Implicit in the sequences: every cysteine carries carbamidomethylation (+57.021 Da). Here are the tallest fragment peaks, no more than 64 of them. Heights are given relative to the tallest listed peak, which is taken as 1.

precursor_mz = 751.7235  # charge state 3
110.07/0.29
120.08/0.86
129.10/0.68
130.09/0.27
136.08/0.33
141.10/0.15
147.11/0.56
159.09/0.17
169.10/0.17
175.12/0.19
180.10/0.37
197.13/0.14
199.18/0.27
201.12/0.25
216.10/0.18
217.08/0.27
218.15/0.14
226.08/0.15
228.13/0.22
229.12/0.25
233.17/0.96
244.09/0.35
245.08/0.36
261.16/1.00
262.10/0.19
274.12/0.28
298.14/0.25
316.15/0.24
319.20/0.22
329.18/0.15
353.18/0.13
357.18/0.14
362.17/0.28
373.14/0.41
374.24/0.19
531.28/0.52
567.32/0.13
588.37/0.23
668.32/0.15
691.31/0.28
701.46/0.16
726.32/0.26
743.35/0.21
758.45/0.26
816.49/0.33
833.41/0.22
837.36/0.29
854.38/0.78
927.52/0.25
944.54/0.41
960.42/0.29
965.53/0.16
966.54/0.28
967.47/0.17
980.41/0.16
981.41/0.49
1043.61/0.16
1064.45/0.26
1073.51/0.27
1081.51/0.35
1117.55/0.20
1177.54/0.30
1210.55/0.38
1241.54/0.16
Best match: KEHEMAQINEVQDITNIIK, confident
Modifications: none
Calculated mass: 2252.1471 Da
Precursor error: +0.7 ppm
Share of listed intensity explained: 30%
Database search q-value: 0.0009
Taxon: Spodoptera frugiperda
Observed mass: 2252.149 Da
Residues the ladder does not order: K1-A6, T15-I18
Labelled peaks: imm. H = 110.07 | y1-H2O = 129.10 | y1-NH3 = 130.09 | y1 = 147.11 | internal-ITN = 329.18 | internal-INE = 357.18 | y5 = 588.37 | y6 = 701.46 | b6 = 726.32 | y7 = 816.49 | b7-NH3 = 837.36 | b7 = 854.38 | y8-NH3 = 927.52 | y8 = 944.54 | b8 = 967.47 | y9 = 1043.61 | b9 = 1081.51 | b10 = 1210.55

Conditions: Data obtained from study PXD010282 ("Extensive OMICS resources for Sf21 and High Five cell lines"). Species listed for the study: Spodoptera frugiperda and Trichoplusia ni. Sample details: strain: Sf21; material: cells; extract: tryptic peptides, high pH reversed-phase prefractionated; method: MaxQuant Andromeda peak list, HCD FTMS. The digestion used trypsin. The peak lists were processed by MaxQuant, which moves fragments of known charge to their 1+ m/z.